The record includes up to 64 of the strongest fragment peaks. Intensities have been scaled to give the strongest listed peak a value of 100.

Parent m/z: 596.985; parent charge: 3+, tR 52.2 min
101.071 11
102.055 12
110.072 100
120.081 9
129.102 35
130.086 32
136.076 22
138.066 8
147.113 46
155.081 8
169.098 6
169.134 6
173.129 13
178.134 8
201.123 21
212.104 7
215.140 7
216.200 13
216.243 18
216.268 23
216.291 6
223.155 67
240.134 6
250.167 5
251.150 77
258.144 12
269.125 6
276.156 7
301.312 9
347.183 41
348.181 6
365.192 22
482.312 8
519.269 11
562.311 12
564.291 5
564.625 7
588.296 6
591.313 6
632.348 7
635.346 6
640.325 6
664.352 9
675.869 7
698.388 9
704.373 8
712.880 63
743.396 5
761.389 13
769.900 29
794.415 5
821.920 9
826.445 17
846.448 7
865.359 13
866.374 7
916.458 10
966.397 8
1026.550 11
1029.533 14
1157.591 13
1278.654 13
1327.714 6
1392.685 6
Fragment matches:
ion	m/z
y(1) +K	147.113
y(2) +E	276.156
y(7)	916.458
y(8) +L	1029.533
y(9) +Q	1157.591
y(11) +GL	1327.714
y(11)++	664.352
y(12)++ +P	712.880
y(13)++ +N	769.900
y(14)++ +L	826.445
b(2) +HL	251.150
b(3) +N	365.192
b(5) +PG	519.269
b(6) +L	632.348
b(12)++	675.869
b(14)++ +YE	821.920
y(1)-H2O	129.102
y(1)-NH3	130.086
y(2)-H2O	258.144
y(12)-NH3++	704.373
y(13)-NH3++	761.389
b(3)-H2O	347.183
a(2)	223.155
parent-NH3+++	591.313
int(PG)	155.081
int(NP)	212.104
int(NPG)	269.125
Q immonium	101.071
E immonium	102.055
H immonium	110.072
Y immonium	136.076
Best candidate: HLNPGLQLYRASYEK, probability 0.99
Molecular formula: C81H125N23O23
Theoretical neutral mass: 1787.9319 Da
Explained intensity: 71%
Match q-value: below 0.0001
Protein: Arf-GAP with coiled-coil, ANK repeat and PH domain-containing protein 2 (Acap2, Q6ZQK5)
Protein positions: 595-609
Taxon: Mus musculus
Measured neutral mass: 1787.933 Da
Residues whose order the peaks leave open: Y9-S12

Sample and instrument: Derived from Mus musculus. Proteins were cut into peptides with trypsin. Which instrument and fragmentation? Q Exactive HF and HCD.